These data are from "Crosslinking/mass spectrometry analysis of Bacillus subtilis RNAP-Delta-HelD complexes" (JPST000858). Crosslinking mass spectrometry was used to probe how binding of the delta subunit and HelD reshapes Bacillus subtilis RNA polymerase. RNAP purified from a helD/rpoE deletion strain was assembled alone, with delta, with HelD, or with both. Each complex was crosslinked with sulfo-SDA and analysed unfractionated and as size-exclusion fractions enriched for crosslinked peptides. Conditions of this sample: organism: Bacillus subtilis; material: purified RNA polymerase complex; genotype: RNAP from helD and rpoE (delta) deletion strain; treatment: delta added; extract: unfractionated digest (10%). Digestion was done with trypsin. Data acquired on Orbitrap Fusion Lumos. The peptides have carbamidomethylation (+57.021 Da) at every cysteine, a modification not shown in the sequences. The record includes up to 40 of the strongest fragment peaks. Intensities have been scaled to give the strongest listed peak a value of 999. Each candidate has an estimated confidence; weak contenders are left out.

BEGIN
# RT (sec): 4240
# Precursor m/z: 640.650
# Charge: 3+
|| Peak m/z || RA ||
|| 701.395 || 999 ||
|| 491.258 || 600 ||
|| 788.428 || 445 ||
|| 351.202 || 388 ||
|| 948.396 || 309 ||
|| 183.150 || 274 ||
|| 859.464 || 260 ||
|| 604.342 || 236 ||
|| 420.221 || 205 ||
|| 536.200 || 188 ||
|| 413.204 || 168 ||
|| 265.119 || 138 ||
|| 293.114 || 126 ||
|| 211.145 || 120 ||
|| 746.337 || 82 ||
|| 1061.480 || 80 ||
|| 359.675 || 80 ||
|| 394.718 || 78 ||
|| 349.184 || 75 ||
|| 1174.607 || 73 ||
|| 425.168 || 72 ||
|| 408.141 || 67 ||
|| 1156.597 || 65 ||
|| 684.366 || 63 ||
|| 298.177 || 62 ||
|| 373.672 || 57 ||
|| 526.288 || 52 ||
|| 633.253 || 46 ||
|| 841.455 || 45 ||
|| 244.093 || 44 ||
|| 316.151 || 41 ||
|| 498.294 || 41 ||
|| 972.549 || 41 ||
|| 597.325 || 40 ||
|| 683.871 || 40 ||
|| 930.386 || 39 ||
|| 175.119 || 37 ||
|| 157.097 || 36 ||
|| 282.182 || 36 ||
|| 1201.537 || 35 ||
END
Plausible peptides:
- YEDQPISDLASPIAASSR	high
Explained intensity: 95% | Observed mass: 1918.928 Da
What each peak is:
175.119: y1
349.184: y3
420.221: y4
491.258: y5
604.342: y6
701.395: y7
351.202: y7²⁺
788.428: y8
394.718: y8²⁺
859.464: y9
972.549: y10
1174.607: y12
293.114: b2
408.141: b3
536.200: b4
633.253: b5
746.337: b6
948.396: b8
1061.480: b9
684.366: y7-NH3
841.455: y9-H2O
1156.597: y12-H2O
683.871: y14-H2O²⁺
930.386: b8-H2O
1201.537: b11-H2O
265.119: a2
183.150: int PI-CO
211.145: int PI
244.093: int DQ
282.182: int PIA
298.177: int PIS
316.151: int ISD
413.204: int PISD
526.288: int PISDL
597.325: int PISDLA